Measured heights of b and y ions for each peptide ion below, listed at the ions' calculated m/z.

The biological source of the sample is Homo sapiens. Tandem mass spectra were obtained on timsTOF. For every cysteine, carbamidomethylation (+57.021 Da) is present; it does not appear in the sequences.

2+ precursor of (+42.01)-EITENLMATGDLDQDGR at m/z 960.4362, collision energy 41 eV
m=386.1922 i=999 [b3]
m=475.2260 i=850 [y4]
m=515.2347 i=893 [b4]
m=590.2529 i=617 [y5]
m=629.2777 i=468 [b5]
m=703.3369 i=351 [y6]
m=742.3618 i=531 [b6]
m=818.3639 i=510 [y7]
m=873.4022 i=489 [b7]
m=875.3854 i=978 [y8]
m=944.4393 i=797 [b8]
m=976.4330 i=893 [y9]
m=1047.4701 i=595 [y10]
m=1178.5106 i=383 [y11]
m=1217.5354 i=393 [b11]
m=1291.5947 i=595 [y12]

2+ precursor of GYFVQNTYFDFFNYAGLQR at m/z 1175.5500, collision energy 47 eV
m=303.1775 i=509 [y2]
m=467.2289 i=443 [b4]
m=544.3202 i=330 [y5]
m=595.2875 i=942 [b5]
m=707.3835 i=434 [y6]
m=810.3781 i=820 [b7]
m=821.4265 i=999 [y7]
m=973.4414 i=217 [b8]
m=1115.5632 i=415 [y9]
m=1235.5367 i=471 [b10]
m=1377.6586 i=716 [y11]

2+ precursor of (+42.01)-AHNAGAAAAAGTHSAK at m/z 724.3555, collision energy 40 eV
m=251.1139 i=608 [b2]
m=305.1819 i=691 [y3]
m=365.1568 i=999 [b3]
m=436.1939 i=683 [b4]
m=493.2154 i=503 [b5]
m=564.2525 i=646 [b6]
m=600.3100 i=278 [y6]
m=635.2896 i=571 [b7]
m=671.3471 i=766 [y7]
m=706.3267 i=406 [b8]
m=742.3842 i=924 [y8]
m=777.3638 i=398 [b9]
m=813.4213 i=526 [y9]
m=884.4584 i=315 [y10]
m=1012.5170 i=180 [y12]
m=1197.5970 i=360 [y14]

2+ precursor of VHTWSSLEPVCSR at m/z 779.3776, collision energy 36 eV
m=338.1823 i=999 [b3]
m=422.1816 i=166 [y3]
m=611.2936 i=586 [b5]
m=618.3028 i=528 [y5]
m=747.3454 i=333 [y6]
m=940.4523 i=195 [b8]
m=947.4615 i=580 [y8]
m=1034.4935 i=752 [y9]
m=1220.5729 i=390 [y10]
m=1296.6041 i=235 [b11]
m=1321.6205 i=287 [y11]

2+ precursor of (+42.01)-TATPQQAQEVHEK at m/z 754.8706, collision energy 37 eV
m=276.1554 i=293 [y2]
m=316.1503 i=360 [b3]
m=413.2031 i=676 [b4]
m=413.2143 i=346 [y3]
m=512.2827 i=691 [y4]
m=541.2617 i=421 [b5]
m=641.3253 i=451 [y5]
m=669.3203 i=488 [b6]
m=740.3574 i=849 [b7]
m=769.3839 i=451 [y6]
m=840.4210 i=999 [y7]
m=968.4796 i=315 [y8]
m=997.4585 i=203 [b9]
m=1096.5270 i=683 [b10]
m=1096.5382 i=270 [y9]
m=1193.5909 i=751 [y10]
m=1294.6385 i=428 [y11]
m=1362.6284 i=346 [b12]

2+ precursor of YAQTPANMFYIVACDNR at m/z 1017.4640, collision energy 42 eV
m=235.1077 i=61 [b2]
m=289.1619 i=193 [y2]
m=363.1663 i=330 [b3]
m=404.1888 i=67 [y3]
m=464.2140 i=999 [b4]
m=561.2667 i=22 [b5]
m=564.2195 i=242 [y4]
m=632.3038 i=26 [b6]
m=635.2566 i=457 [y5]
m=734.3250 i=264 [y6]
m=746.3468 i=119 [b7]
m=847.4091 i=180 [y7]
m=877.3873 i=122 [b8]
m=1010.4724 i=31 [y8]
m=1024.4557 i=61 [b9]
m=1157.5408 i=252 [y9]
m=1187.5190 i=40 [b10]
m=1288.5813 i=30 [y10]
m=1300.6030 i=31 [b11]
m=1399.6715 i=44 [b12]
m=1402.6243 i=59 [y11]
m=1470.7086 i=31 [b13]
m=1473.6614 i=71 [y12]
m=1570.7141 i=26 [y13]
m=1630.7393 i=36 [b14]
m=1671.7617 i=25 [y14]

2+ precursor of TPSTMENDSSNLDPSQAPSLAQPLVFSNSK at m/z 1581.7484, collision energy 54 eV
m=582.2882 i=333 [y5]
m=891.4935 i=354 [y8]
m=1019.5520 i=354 [y9]
m=1164.4474 i=326 [b11]
m=1277.5314 i=347 [b12]
m=1290.7052 i=534 [y12]
m=1387.7579 i=270 [y13]
m=1392.5583 i=999 [b13]

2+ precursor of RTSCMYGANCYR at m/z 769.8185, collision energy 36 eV
m=683.2930 i=999 [y5]
m=740.3145 i=861 [y6]
m=1034.4182 i=776 [y8]
m=1194.4489 i=425 [y9]
m=1201.4547 i=574 [b10]
m=1382.5286 i=914 [y11]

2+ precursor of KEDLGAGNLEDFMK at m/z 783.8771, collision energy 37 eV
m=373.1718 i=744 [b3]
m=425.2217 i=644 [y3]
m=486.2558 i=563 [b4]
m=543.2773 i=503 [b5]
m=614.3144 i=516 [b6]
m=671.3359 i=543 [b7]
m=782.3753 i=697 [y6]
m=785.3788 i=804 [b8]
m=898.4629 i=416 [b9]
m=953.4397 i=490 [y8]
m=1024.4768 i=282 [y9]
m=1081.4983 i=999 [y10]
m=1142.5323 i=362 [b11]
m=1309.6093 i=235 [y12]
m=1420.6414 i=235 [b13]
m=1438.6519 i=496 [y13]

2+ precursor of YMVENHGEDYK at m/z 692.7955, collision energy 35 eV
m=295.1111 i=999 [b2]
m=310.1761 i=817 [y2]
m=394.1795 i=264 [b3]
m=425.2031 i=591 [y3]
m=523.2221 i=415 [b4]
m=554.2457 i=434 [y4]
m=611.2672 i=930 [y5]
m=748.3260 i=465 [y6]
m=774.3239 i=478 [b6]
m=862.3690 i=553 [y7]
m=960.3880 i=509 [b8]
m=991.4116 i=936 [y8]
m=1075.4149 i=496 [b9]
m=1090.4800 i=390 [y9]
m=1221.5205 i=352 [y10]
m=1238.4783 i=459 [b10]